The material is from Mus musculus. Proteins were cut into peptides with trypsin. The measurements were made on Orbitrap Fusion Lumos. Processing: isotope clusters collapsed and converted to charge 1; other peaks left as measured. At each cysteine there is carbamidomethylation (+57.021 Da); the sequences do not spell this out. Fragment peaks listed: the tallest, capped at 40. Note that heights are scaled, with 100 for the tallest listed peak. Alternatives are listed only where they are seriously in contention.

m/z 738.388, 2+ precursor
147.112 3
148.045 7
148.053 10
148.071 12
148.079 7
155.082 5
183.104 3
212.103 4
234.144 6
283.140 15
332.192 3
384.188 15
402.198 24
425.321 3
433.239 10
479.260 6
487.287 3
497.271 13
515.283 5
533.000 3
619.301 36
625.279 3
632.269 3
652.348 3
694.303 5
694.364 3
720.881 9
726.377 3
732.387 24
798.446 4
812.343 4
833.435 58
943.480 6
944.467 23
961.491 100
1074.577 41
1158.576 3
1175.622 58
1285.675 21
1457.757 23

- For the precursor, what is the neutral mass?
  Neutral mass: 1474.761 Da; formula: (m/z − 1.00728) × 2.

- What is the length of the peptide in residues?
  Its length is 14 residues.

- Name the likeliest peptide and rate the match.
  ATQTLQTLGEAQSK
Reliability: very strong, 99%
Alternatives: none found

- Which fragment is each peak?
    147.11 y1
  155.08 b2-H2O
  234.14 y2
  283.14 b3-H2O
  384.19 b4-H2O
  402.20 b4
  433.24 y4
  487.29 a5
  497.27 b5-H2O
  515.28 b5
  619.30 y6
  652.35 y12^2+
  726.38 b7-H2O
  732.39 y7
  833.44 y8
  943.48 y9-H2O
  944.47 y9-NH3
  961.49 y9
  1074.58 y10
  1175.62 y11
  1285.68 y12-H2O

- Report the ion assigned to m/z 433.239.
  The ion y4 accounts for m/z 433.239: the last 4 residues (AQSK), charge 1+.

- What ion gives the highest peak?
  At m/z 961.491 the ion is y9, which denotes the last 9 residues (QTLGEAQSK), charge 1+.

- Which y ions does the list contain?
  y1, y2, y4, y6, y7, y8, y9, y10, y11 and y12.